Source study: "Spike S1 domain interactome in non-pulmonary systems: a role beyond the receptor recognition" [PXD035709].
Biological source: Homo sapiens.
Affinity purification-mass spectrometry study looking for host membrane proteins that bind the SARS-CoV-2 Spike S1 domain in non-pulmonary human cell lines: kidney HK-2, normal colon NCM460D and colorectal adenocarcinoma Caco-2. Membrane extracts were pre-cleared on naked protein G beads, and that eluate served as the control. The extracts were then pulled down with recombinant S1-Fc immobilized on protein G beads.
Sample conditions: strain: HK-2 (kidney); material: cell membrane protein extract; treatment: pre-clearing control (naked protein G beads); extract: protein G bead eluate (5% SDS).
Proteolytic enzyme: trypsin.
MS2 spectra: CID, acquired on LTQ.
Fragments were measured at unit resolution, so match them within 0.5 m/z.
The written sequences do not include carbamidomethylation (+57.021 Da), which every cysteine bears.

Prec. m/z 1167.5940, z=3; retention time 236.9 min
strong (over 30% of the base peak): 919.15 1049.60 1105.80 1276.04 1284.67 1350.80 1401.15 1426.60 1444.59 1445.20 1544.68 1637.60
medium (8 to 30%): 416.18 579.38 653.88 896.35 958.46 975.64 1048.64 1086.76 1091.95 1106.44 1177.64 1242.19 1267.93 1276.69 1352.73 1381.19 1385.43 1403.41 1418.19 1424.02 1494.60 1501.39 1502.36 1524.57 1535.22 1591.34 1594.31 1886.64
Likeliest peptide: ILSVSLSTMQDDIFILHEQ(+0.98)EYDSLLESVFK, probability 0.50 or ILSVSLSTMQ(+0.98)DDIFILHEQEYDSLLESVFK, probability 0.25
The doubt is over which residue is modified.
Precursor neutral mass: 3499.760 Da
Fragment matches (best match):
- y15²⁺, 919.15
- y17²⁺, 1049.60
- y18²⁺, 1105.80
- y22²⁺, 1350.80
- y23²⁺, 1401.15
- y24²⁺, 1444.59
- y25²⁺, 1501.39
- y26²⁺, 1544.68
- y27²⁺, 1594.31
- y28²⁺, 1637.60
- b19²⁺, 1086.76
- b24-H2O²⁺, 1381.19